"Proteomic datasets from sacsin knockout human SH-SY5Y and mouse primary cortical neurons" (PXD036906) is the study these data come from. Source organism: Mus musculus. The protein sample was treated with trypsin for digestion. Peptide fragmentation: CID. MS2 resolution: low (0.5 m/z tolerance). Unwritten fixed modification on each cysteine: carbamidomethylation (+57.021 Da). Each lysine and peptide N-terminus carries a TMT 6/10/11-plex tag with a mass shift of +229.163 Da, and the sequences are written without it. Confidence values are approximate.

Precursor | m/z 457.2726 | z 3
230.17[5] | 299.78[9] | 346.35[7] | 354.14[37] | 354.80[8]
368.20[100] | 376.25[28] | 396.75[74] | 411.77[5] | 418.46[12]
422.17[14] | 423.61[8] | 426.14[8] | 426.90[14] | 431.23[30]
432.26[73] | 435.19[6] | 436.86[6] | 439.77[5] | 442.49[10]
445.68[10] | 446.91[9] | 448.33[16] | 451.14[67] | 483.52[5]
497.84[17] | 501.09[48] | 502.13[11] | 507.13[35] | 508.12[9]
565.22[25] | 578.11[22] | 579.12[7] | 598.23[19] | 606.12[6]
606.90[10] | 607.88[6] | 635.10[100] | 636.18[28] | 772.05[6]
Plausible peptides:
1) ASLPHGAMK: 99%
Mods: only the fixed ones
Precursor error: +0.5 ppm
Protein: Hyccin (Hycc1, Q6P9N1)
Position in protein: 284-292
Organism: Mus musculus
Peak identities: 368.20 [b5++], 635.10 [y4+], 396.75 [b6++], 432.26 [b7++], 451.14 [precursor-H2O+++], 501.09 [b3+], 507.13 [y2+], 636.18 [y4+ 13C], 376.25 [y1+], 578.11 [y3+], 598.23 [b4+], 497.84 [b8++], 502.13 [b3+ 13C], 508.12 [y2+ 13C], 299.78 [b4++], 579.12 [y3+ 13C], 435.19 [y6++], 772.05 [y5+]